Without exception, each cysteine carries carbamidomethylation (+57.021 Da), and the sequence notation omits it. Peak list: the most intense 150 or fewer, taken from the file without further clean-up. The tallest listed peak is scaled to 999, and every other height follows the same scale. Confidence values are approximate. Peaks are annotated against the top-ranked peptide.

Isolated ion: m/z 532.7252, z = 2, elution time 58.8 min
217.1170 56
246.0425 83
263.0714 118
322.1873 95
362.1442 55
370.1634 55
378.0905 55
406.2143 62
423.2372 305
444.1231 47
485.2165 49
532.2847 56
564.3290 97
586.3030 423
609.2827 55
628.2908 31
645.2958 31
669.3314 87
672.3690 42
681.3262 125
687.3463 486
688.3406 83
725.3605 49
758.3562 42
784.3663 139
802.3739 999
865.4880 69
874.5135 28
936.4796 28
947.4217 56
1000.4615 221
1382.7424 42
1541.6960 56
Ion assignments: y6 = 802.3739; y5 = 687.3463; y4 = 586.3030; y3 = 423.2372; y6-18 = 784.3663; b2 = 263.0714; y2 = 322.1873; y5-18 = 669.3314; y3-17 = 406.2143; b3 = 378.0905
Likeliest peptide: DM[+15.9949]DTYTFR
ID confidence: 99%
Mods: oxidation on M2
Molecular formula: C45H65N11O17S
Precursor mass error: +7.3 ppm
Backbone bonds with an ion: 5 of 7
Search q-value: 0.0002
Precursor neutral mass: 1063.436 Da

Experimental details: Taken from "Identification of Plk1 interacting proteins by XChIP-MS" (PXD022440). The sample material stems from Xenopus laevis. Formaldehyde cross-linked nuclei, sonication, immunoprecipitation with anti-Plk1 or pre-immune serum on protein A Sepharose, short SDS-PAGE, in-gel trypsin digestion; nanoRSLC C18 75 cm, 180 min gradient, TripleTOF 4600, DDA top 20 CID. Sample conditions: material: chromatin immunoprecipitate from sperm nuclei replicated in egg extract; extract: formaldehyde cross-linked chromatin immunoprecipitation, in-gel tryptic digest. The proteins were cleaved with trypsin. Instrument of acquisition: TripleTOF 4600.